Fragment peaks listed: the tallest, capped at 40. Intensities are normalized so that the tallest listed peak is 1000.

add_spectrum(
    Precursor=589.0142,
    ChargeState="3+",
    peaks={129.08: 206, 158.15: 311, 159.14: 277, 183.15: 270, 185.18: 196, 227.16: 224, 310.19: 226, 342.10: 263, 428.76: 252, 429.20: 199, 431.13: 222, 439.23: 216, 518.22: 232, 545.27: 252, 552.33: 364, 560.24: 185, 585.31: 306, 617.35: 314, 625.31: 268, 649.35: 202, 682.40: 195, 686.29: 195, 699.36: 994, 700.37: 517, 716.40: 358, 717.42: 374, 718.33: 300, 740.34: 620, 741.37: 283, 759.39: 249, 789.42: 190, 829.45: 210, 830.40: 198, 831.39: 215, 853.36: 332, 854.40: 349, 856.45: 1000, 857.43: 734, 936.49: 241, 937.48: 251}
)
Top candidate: NKVPIFPLPSSPVIEK
Posterior probability: 90%
Modifications: none
Monoisotopic mass: 1764.0186 Da
Error: +1.3 ppm
Explained intensity: 36%
Bonds covered: 7 of 15
Source protein: Glycosyl transferase, family 2 (Tery_2707, Q111C8)
Protein positions: 771-786
Taxon: Trichodesmium erythraeum
Neutral mass: 1764.021 Da
Residues the ladder does not order: N1-V3, P7-L8, P12-K16
Annotated peaks: {"y1-H2O": 129.08, "b3": 342.10, "y8^2": 428.76, "b4": 439.23, "b5": 552.33, "y5": 585.31, "b6-NH3": 682.40, "b6": 699.36, "b6 13C": 700.37, "y7": 759.39, "y8": 856.45}

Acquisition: This sample is of Trichodesmium erythraeum IMS101 origin. Sample details: strain: IMS101. Enzyme: trypsin. Instrument for these spectra: Orbitrap Fusion. MS2 resolution: low (0.5 m/z tolerance).